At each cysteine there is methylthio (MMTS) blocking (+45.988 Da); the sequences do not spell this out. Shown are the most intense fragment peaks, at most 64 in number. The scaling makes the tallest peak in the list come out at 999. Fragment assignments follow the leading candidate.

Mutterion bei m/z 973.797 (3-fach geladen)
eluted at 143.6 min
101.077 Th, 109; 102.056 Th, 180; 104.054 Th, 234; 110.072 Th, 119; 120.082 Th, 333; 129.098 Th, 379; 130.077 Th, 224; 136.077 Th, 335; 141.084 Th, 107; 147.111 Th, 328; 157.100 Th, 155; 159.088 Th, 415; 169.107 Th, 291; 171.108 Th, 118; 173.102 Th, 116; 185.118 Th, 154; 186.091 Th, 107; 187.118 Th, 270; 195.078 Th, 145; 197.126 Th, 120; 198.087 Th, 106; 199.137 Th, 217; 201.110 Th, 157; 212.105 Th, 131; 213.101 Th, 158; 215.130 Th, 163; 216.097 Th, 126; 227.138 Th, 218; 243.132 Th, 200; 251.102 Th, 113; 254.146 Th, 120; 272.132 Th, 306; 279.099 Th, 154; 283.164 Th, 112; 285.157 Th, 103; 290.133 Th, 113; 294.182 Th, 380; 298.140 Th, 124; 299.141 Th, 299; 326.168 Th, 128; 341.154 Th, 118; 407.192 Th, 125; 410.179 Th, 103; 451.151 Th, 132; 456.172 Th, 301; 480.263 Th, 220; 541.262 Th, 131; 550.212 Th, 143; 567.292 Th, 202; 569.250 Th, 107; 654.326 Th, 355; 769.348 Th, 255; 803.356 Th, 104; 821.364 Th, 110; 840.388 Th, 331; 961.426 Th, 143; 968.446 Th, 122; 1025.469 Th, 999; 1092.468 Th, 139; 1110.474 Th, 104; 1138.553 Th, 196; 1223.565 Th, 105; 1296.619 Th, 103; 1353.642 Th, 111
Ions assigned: 147.111 = y1+, 294.182 = y2+, 480.263 = y3+, 567.292 = y4+, 654.326 = y5+, 769.348 = y6+, 840.388 = y7+, 968.446 = y8+, 1025.469 = y9+, 1138.553 = y10+, 1296.619 = y12+, 1353.642 = y13+, 550.212 = b5+, 821.364 = b8+, 1110.474 = b11+, 1223.565 = b12+, 803.356 = b8-H2O+, 961.426 = b10-H2O+, 1092.468 = b11-H2O+, 198.087 = internal TGG-H2O, 216.097 = internal TGG, 243.132 = internal LE, 251.102 = internal DY-CO, 279.099 = internal DY, 102.056 = E immonium, 104.054 = M immonium, 120.082 = F immonium, 136.077 = Y immonium
Sequence: VGDYDASLGTMLLETGGTIGQADSSWFK (prob. 99%)
Chemical formula: C128H195N31O45S | Explained intensity: 50% | Bond coverage: 16 of 27

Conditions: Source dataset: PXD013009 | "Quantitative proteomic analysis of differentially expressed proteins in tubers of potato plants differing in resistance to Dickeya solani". Species sampled: Solanum tuberosum. Conditions of this sample: material: tuber tissue. Proteins were proteolysed with trypsin. Data were collected on Q Exactive.